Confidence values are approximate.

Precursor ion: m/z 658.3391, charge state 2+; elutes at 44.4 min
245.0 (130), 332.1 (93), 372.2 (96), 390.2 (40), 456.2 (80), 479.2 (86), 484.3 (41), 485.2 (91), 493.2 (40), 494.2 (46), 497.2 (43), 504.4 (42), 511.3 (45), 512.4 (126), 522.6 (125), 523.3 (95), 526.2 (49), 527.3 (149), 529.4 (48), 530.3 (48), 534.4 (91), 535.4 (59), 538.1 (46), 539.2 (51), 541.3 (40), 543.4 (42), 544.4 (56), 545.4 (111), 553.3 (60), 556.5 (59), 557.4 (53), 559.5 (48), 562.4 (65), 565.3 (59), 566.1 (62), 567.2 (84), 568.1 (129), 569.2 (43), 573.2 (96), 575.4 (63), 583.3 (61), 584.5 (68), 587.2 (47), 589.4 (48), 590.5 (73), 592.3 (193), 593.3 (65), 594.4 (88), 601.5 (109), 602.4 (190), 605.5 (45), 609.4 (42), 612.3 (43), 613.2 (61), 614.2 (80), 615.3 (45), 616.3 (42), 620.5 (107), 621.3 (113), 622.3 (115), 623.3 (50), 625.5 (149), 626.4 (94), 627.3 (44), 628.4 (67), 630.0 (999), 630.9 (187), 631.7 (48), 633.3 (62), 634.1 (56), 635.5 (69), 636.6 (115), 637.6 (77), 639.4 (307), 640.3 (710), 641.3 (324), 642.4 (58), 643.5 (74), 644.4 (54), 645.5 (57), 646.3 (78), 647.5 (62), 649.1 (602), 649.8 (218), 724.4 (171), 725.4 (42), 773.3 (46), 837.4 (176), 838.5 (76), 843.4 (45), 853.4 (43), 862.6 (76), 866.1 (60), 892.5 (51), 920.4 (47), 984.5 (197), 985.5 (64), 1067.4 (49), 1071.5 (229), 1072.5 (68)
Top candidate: NLHIFVIM[+15.9949]SPE
Conf.: confident
Close rivals: none found
Mods: oxidation on M8 | Backbone bonds with an ion: 5 of 10 | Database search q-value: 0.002 | Precursor neutral mass: 1314.664 Da | Stretches of unproven order: L2-V6, P10-E11
Peak labels: [(245.0, "y2"), (332.1, "y3"), (479.2, "y4"), (601.5, "y10^2+"), (724.4, "b6"), (837.4, "b7"), (984.5, "b8"), (1071.5, "b9"), (592.3, "y5 or y10-H2O^2+"), (649.1, "prec-H2O^2+"), (725.4, "b6 iso1"), (985.5, "b8 iso1"), (1072.5, "b9 iso1")]

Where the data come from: Conditions of this sample: run type: standard; material: synthetic tryptic peptide pool. Acquired on Orbitrap Fusion ETD with CID. Fragments were measured at unit resolution, so match them within 0.5 m/z. Origin: chemical peptide synthesis.